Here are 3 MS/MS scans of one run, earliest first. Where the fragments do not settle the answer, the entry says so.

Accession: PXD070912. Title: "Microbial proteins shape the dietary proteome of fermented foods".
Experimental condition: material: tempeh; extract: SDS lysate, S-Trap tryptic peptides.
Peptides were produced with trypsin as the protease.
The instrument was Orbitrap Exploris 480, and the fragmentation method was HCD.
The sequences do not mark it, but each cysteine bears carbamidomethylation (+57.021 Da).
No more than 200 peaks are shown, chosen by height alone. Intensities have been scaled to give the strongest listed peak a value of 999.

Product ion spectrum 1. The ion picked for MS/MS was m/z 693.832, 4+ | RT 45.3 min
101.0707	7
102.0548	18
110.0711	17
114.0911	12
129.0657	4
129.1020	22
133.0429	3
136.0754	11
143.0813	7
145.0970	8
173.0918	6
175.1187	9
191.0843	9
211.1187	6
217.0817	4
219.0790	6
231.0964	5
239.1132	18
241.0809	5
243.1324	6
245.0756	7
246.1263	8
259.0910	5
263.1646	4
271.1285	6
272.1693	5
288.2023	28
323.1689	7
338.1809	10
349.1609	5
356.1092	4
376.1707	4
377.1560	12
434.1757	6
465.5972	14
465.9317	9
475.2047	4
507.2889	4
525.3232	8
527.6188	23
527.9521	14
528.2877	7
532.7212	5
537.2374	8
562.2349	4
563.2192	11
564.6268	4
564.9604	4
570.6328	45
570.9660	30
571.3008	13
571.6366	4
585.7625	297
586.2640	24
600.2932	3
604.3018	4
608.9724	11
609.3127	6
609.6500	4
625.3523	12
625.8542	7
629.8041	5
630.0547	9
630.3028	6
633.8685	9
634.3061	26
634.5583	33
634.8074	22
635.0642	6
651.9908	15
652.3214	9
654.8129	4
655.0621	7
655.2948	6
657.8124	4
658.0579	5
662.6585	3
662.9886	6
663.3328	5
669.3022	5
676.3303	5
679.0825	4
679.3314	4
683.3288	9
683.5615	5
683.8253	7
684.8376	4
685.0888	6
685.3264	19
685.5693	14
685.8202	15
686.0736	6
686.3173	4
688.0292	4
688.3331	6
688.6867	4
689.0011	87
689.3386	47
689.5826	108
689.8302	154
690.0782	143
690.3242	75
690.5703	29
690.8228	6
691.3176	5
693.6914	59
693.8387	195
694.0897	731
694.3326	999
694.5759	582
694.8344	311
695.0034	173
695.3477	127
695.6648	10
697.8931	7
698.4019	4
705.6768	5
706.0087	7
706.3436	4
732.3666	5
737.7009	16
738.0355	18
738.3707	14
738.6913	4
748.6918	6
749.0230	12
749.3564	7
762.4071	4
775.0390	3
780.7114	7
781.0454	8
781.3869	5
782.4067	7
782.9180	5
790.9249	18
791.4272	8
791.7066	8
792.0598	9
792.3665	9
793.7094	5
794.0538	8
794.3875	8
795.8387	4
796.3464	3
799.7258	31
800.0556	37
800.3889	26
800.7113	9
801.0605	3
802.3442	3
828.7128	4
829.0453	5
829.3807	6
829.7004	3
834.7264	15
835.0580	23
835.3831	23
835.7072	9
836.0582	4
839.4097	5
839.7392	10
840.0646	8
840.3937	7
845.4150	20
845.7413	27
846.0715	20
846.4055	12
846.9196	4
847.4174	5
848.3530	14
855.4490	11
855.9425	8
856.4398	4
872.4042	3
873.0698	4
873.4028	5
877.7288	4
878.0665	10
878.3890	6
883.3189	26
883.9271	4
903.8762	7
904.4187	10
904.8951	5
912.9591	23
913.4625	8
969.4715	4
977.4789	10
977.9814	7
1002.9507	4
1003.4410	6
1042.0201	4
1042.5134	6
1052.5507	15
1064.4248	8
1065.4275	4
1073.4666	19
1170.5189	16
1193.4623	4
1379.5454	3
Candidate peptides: not identified

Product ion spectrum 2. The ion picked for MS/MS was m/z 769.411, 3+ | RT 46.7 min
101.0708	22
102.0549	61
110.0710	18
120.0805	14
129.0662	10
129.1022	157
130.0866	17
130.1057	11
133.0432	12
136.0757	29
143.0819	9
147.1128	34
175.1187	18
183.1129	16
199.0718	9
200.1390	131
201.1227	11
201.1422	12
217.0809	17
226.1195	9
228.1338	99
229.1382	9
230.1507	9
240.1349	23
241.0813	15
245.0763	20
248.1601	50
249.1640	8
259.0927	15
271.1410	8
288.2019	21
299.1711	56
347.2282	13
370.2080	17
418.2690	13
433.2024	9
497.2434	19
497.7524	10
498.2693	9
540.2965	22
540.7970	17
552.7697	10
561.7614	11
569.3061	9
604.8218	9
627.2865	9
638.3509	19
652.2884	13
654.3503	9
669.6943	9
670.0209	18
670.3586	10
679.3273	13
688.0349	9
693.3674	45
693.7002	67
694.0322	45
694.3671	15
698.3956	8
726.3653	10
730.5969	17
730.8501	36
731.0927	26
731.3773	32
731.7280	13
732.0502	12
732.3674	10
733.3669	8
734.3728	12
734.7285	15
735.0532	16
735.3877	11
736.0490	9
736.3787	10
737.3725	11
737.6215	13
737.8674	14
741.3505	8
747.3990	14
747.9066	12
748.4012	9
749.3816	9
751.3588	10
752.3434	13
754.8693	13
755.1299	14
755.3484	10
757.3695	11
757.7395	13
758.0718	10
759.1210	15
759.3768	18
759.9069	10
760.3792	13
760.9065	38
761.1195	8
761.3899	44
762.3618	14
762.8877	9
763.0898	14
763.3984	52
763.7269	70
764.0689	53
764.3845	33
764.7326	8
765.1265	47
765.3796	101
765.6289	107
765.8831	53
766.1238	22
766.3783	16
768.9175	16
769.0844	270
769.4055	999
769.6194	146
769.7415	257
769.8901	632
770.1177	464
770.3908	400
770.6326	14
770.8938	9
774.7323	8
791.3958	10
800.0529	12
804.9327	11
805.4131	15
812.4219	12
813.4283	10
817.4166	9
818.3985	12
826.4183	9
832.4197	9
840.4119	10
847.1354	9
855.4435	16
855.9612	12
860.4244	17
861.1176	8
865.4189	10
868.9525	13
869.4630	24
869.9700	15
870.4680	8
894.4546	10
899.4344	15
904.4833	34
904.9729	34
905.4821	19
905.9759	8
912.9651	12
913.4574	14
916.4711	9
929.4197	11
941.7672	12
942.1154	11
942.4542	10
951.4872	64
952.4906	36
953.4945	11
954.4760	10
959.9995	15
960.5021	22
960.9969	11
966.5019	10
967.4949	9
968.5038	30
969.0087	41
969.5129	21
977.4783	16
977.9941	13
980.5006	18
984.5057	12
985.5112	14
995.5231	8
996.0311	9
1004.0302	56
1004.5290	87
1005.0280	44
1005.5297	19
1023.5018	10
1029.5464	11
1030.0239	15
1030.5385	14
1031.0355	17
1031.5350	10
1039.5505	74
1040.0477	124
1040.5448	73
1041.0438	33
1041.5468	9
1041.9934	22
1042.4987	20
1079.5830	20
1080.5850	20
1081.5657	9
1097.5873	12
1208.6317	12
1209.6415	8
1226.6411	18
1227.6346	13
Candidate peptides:
1. NLAAQAKDATLEKGQQGYAVTK isolated at M+1 [0.99]
Share of listed intensity explained: 30%
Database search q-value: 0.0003
Peak identities: y1 at 147.1128, y2 at 248.1601, y3 at 347.2282, y4 at 418.2690, y6 at 638.3509, y8 at 894.4546, y9 at 951.4872, y10 at 1079.5830, y10++ at 540.2965, y11 at 1208.6317, y11++ at 604.8218, y14++ at 747.3990, y16++ at 868.9525, y17++ at 904.4833, y18++ at 968.5038, y19++ at 1004.0302, y20++ at 1039.5505, y20+++ at 693.3674, b2 at 228.1338, b3 at 299.1711, b4 at 370.2080, b5 at 498.2693, b6 at 569.3061, b8 at 812.4219, b10 at 984.5057, b11 at 1097.5873, b12 at 1226.6411, b20++ at 1029.5464, y1-H2O at 129.1022, y1-NH3 at 130.0866, y2-H2O at 230.1507, y4-NH3++ at 201.1227, y7-NH3 at 749.3816, y18-NH3++ at 959.9995, y19-NH3++ at 995.5231, y20-H2O++ at 1030.5385, b10-H2O at 966.5019, b11-NH3 at 1080.5850, a2 at 200.1390, precursor-NH3+++ at 763.3984, internal AAQ at 271.1410, imm Q at 101.0708, imm E at 102.0549, imm Y at 136.0757, y1-H2O 13C at 130.1057, a2 13C at 201.1422, b2 13C at 229.1382, y2 13C at 249.1640, y10++ 13C at 540.7970, y20+++ 13C at 693.7002, y20+++ 13C2 at 694.0322, y20+++ 13C3 at 694.3671, y14++ 13C at 747.9066, precursor-NH3+++ 13C at 763.7269, b8 13C at 813.4283, y9 13C at 952.4906, y9 13C2 at 953.4945, y18-NH3++ 13C at 960.5021, y18-NH3++ 13C2 at 960.9969, y18++ 13C at 969.0087, y18++ 13C2 at 969.5129, b10 13C at 985.5112, y19-NH3++ 13C at 996.0311, y19++ 13C at 1004.5290, y19++ 13C2 at 1005.0280, y19++ 13C3 at 1005.5297, y20-H2O++ 13C at 1031.0355, y20-H2O++ 13C2 at 1031.5350, y20++ 13C at 1040.0477, y20++ 13C2 at 1040.5448, y20++ 13C3 at 1041.0438, y11 13C at 1209.6415, b12 13C at 1227.6346

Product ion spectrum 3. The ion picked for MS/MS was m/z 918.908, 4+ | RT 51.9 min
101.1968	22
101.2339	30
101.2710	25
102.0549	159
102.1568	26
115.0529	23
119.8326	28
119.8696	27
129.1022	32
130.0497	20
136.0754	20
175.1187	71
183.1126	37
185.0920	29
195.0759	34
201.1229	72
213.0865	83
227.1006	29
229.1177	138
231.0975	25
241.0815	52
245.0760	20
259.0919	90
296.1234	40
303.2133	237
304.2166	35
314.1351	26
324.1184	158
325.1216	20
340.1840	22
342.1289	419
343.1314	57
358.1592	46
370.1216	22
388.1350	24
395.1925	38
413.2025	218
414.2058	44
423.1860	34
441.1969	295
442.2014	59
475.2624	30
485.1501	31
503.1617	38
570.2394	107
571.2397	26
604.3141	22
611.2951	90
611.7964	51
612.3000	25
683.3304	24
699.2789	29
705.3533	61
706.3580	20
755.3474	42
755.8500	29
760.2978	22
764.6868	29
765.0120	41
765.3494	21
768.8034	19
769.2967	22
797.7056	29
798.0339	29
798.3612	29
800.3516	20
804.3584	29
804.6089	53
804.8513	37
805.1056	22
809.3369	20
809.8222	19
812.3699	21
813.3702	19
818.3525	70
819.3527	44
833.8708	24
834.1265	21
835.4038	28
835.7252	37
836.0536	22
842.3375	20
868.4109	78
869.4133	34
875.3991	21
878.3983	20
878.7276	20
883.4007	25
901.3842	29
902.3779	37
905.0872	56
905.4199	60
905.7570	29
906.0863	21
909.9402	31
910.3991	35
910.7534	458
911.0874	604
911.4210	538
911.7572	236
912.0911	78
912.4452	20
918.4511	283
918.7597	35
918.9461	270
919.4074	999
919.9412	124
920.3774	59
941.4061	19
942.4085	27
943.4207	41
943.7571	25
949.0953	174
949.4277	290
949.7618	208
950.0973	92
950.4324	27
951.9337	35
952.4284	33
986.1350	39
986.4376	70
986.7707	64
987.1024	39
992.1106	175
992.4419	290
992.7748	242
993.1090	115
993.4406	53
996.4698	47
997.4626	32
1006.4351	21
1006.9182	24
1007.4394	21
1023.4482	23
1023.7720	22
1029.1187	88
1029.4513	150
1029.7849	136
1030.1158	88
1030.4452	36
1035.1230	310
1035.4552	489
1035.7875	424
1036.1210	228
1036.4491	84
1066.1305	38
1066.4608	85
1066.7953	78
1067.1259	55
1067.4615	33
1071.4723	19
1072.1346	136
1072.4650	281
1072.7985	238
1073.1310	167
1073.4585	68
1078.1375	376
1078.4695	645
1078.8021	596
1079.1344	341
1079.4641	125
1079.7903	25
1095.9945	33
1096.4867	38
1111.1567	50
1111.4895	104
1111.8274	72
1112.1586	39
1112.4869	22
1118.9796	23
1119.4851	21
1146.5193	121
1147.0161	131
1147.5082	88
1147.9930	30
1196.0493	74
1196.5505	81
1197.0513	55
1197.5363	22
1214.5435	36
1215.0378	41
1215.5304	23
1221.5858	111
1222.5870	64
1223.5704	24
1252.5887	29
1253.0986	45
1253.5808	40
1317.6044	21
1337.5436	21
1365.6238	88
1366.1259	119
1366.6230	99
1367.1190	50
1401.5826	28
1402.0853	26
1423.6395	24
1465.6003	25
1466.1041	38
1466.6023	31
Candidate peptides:
1. ET[Dehydrated]EVEEEDPELVTCKHQCQQPQQYTEGDKR [0.40]
2. ETE[Dehydrated]VEEEDPELVTCKHQCQQPQQYTEGDKR [0.25]
3. E[Dehydrated]TEVEEEDPELVTCKHQCQQPQQYTEGDKR [0.20]
4. anything else [0.15]
Peak identities for the first candidate: y1 at 175.1187, y2 at 303.2133, y4 at 475.2624, y5 at 604.3141, y6 at 705.3533, y7 at 868.4109, y8 at 996.4698, y10 at 1221.5858, y10++ at 611.2951, y14++ at 883.4007, y15++ at 951.9337, y17++ at 1095.9945, y18++ at 1146.5193, y18+++ at 764.6868, y19++ at 1196.0493, y19+++ at 797.7056, y20++ at 1252.5887, y20+++ at 835.4038, y21+++ at 878.3983, y22++ at 1365.6238, y22+++ at 910.7534, y23+++ at 949.0953, y24+++ at 992.1106, y25+++ at 1035.1230, y26+++ at 1078.1375, y27+++ at 1111.1567, b2 at 213.0865, b3 at 342.1289, b4 at 441.1969, b5 at 570.2394, b6 at 699.2789, y15-NH3++ at 943.4207, b2-H2O at 195.0759, b3-H2O at 324.1184, b4-H2O at 423.1860, a1 at 102.0549, a2 at 185.0920, a3 at 314.1351, a4 at 413.2025, internal VT-H2O at 183.1126, internal VT at 201.1229, internal PE at 227.1006, internal EV at 229.1177, internal TE at 231.0975, internal EE-H2O at 241.0815, internal ED at 245.0760, internal EE at 259.0919, internal PEL at 340.1840, internal EVE at 358.1592, internal EEE-H2O at 370.1216, internal EEE at 388.1350, internal EEED at 503.1617, imm Y at 136.0754, y2 13C at 304.2166, b3-H2O 13C at 325.1216, b3 13C at 343.1314, a4 13C at 414.2058, b4 13C at 442.2014, b5 13C at 571.2397, y10++ 13C at 611.7964, y10++ 13C2 at 612.3000, y6 13C at 706.3580, y19+++ 13C at 798.0339, y19+++ 13C2 at 798.3612, y7 13C at 869.4133, y21+++ 13C at 878.7276, y22+++ 13C at 911.0874, y22+++ 13C2 at 911.4210, y22+++ 13C3 at 911.7572, y23+++ 13C at 949.4277, y23+++ 13C2 at 949.7618, y23+++ 13C3 at 950.0973, y15++ 13C at 952.4284, y24+++ 13C at 992.4419, y24+++ 13C2 at 992.7748, y24+++ 13C3 at 993.1090, y25+++ 13C at 1035.4552, y25+++ 13C2 at 1035.7875, y25+++ 13C3 at 1036.1210, y26+++ 13C at 1078.4695, y26+++ 13C2 at 1078.8021, y26+++ 13C3 at 1079.1344, y17++ 13C at 1096.4867, y27+++ 13C at 1111.4895, y27+++ 13C2 at 1111.8274, y27+++ 13C3 at 1112.1586, y18++ 13C at 1147.0161, y18++ 13C2 at 1147.5082, y19++ 13C at 1196.5505, y19++ 13C2 at 1197.0513, y10 13C at 1222.5870, y20++ 13C at 1253.0986, y22++ 13C at 1366.1259, y22++ 13C2 at 1366.6230, y22++ 13C3 at 1367.1190